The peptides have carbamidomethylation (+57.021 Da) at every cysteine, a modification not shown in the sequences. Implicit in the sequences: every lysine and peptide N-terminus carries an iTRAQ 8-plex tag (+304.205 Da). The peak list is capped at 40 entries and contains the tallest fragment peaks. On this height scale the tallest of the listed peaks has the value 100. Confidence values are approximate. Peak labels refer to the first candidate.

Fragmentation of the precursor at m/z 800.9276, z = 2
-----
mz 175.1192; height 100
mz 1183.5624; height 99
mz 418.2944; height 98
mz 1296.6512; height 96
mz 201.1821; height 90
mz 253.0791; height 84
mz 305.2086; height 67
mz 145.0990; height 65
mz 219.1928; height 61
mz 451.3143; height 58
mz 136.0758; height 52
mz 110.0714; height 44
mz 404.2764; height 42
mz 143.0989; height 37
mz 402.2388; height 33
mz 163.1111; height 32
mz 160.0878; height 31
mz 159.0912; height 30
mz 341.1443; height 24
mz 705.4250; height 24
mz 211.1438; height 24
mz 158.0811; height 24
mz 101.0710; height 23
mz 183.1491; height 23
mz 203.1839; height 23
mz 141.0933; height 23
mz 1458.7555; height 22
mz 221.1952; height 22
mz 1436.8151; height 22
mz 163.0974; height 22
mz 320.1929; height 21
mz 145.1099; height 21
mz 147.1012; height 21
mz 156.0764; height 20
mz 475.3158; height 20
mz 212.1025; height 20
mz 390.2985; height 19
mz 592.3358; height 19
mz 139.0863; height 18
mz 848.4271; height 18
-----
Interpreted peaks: 175.1192: y1, 848.4271: y7, 1183.5624: y10, 418.2944: b1, 475.3158: b2, 390.2985: a1, 101.0710: imm Q
Peptide call: IGMFATQEIMR (confidence 0.90)
Mods: only the fixed ones | Matched intensity: 24% | Cleavages seen: 4 of 10 | Source protein: ubiquitinyl hydrolase 1 (C7M84_013504, A0A3R7Q4I4) | Protein positions: 221-231 | Species: Penaeus vannamei | Observed mass: 1599.841 Da

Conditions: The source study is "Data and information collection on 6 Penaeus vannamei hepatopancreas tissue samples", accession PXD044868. The sample was obtained from Penaeus vannamei. Recorded for this sample: material: hepatopancreas; treatment: white spot syndrome virus infection; time: 12 h post infection. Proteolysis was carried out with trypsin. Recorded on Q Exactive HF.